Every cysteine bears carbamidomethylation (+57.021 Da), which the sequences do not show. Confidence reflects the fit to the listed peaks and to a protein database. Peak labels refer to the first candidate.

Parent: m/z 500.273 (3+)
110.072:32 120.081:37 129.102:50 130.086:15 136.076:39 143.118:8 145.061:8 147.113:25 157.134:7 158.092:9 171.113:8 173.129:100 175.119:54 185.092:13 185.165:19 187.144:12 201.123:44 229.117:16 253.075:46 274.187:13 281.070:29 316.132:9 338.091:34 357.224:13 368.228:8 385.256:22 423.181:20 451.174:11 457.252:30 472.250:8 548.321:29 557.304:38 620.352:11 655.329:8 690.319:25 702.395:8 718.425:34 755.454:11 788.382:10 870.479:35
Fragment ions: 158.092 (y_1-NH3) | 173.129 (a_2) | 175.119 (y_1) | 201.123 (b_2) | 316.132 (internal-PSM) | 457.252 (y_4) | 755.454 (y_7) | 870.479 (y_8)
Best candidate: SIPSMIDGLKPGQR
P(correct): 0.90
PTMs: none | Share of listed intensity explained: 31% | Organism: Spodoptera frugiperda

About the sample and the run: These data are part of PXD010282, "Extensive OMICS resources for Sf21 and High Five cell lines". Species in the dataset: Spodoptera frugiperda and Trichoplusia ni. The proteins had been digested by trypsin. The peak lists were processed by MaxQuant, which moves fragments of known charge to their 1+ m/z.